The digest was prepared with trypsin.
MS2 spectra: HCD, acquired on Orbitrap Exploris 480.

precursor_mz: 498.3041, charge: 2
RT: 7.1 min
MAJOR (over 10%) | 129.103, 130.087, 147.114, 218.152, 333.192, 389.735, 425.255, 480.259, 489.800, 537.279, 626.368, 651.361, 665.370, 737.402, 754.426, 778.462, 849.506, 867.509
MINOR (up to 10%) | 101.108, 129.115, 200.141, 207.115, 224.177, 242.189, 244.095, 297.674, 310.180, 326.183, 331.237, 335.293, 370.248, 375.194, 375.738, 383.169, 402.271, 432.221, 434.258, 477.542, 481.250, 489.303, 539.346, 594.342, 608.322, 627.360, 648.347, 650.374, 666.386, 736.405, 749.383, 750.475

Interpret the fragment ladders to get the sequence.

The 2+ precursor at m/z 498.3041 corresponds to a neutral mass of 994.594 Da.

y series, read from the C-terminus, beginning at water plus a proton (19.018):
y1 147.114: +128.096 = K
y2 218.152: +71.038 = A
y3 331.237: +113.085 = L/I
y4 402.271: +71.034 = A
y6 626.368: +224.097 = possibly H + S (order not shown)
y7 754.426: +128.058 = Q
y8 867.509: +113.083 = L/I
Mass difference, last y ion to MH+: 128.09 = K

b series | from N-terminus | start H+ (1.007):
b2 242.189: +241.182 = possibly K + L/I (order not shown)
b3 370.248: +128.059 = Q
b5 594.342: +224.094 = possibly H + S (order not shown)
b7 778.462: +184.120 = possibly A + L/I (order not shown)
b8 849.506: +71.044 = A
What remains between the final b ion and the whole peptide (MH+, less water)? 128.08 = K

Combined: KLQ<gap 224.094>ALAK. These steps give only the mass of each gap. I and L are not distinguished.

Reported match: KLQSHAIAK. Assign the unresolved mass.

224.094 = SH (calculated 224.091)
Total: 994.592 Da calculated, 994.594 Da from the precursor.

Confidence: 0.99
Peak labels: 101.108 -> a1; 129.103 -> y1-H2O; 130.087 -> y1-NH3; 147.114 -> y1; 200.141 -> y2-H2O; 218.152 -> y2; 224.177 -> b2-H2O; 242.189 -> b2; 297.674 -> b5++; 331.237 -> y3; 333.192 -> b6++; 370.248 -> b3; 389.735 -> b7++; 402.271 -> y4; 425.255 -> b8++; 434.258 -> y8++; 489.303 -> precursor-H2O++; 489.800 -> precursor-NH3++; 594.342 -> b5; 626.368 -> y6; 648.347 -> b6-NH3; 737.402 -> y7-NH3; 754.426 -> y7; 778.462 -> b7; 849.506 -> b8; 867.509 -> y8